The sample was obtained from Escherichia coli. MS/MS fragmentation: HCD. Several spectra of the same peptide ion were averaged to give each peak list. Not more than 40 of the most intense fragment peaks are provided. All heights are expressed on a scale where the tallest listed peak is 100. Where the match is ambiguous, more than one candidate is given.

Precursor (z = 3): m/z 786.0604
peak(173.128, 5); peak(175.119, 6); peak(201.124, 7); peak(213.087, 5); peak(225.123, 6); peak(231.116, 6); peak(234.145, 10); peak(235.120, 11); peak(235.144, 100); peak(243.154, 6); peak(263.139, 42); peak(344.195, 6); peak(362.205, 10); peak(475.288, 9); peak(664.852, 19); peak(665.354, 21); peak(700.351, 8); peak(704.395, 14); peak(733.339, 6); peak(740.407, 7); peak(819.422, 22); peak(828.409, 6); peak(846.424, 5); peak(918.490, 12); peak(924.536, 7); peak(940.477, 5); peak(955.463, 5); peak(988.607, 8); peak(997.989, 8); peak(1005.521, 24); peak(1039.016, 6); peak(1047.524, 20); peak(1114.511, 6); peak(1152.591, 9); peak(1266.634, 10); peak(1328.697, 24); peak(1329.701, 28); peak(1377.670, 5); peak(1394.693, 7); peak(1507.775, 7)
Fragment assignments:
| m/z | ion |
|---|---|
| 234.15 | y2 |
| 475.29 | y4 |
| 704.40 | y6 |
| 819.42 | y7 |
| 918.49 | y8 |
| 1005.52 | y9 |
| 1152.59 | y10 |
| 1266.63 | y11 |
| 1394.69 | y12 |
| 1507.78 | y13 |
| 940.48 | y16^2+ |
| 1047.52 | y18^2+ |
| 263.14 | b2 |
| 362.21 | b3 |
| 997.99 | b17^2+ |
| 1377.67 | y12-NH3 |
| 1039.02 | y18-NH3^2+ |
| 344.20 | b3-H2O |
| 235.14 | a2 |
Suggested sequence: YVVDDEKLQNFSVDTQLQSK [confident]
Modifications: none; Explained intensity: 62%; Organism: Escherichia coli